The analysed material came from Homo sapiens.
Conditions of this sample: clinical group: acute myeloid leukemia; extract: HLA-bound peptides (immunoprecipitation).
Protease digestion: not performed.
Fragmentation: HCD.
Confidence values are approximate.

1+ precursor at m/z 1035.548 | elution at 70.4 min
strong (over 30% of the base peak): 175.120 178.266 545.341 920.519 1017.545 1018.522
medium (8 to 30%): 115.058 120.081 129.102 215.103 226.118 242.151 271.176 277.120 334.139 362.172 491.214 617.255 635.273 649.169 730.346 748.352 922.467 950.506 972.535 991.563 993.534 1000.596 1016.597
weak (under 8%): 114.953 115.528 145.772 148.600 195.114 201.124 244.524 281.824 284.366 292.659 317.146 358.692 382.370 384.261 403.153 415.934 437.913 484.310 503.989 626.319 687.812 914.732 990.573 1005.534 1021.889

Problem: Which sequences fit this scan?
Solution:
1) DVFEGSIIR - very high

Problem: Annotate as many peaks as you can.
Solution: 175.120 = y1 | 545.341 = y5 | 920.519 = y8 | 215.103 = b2 | 362.172 = b3 | 491.214 = b4 | 635.273 = b6 | 748.352 = b7 | 617.255 = b6-H2O | 730.346 = b7-H2O | 1017.545 = prec-H2O | 1018.522 = prec-NH3 | 201.124 = internal SI | 277.120 = internal FE | 334.139 = internal FEG | 120.081 = imm(F)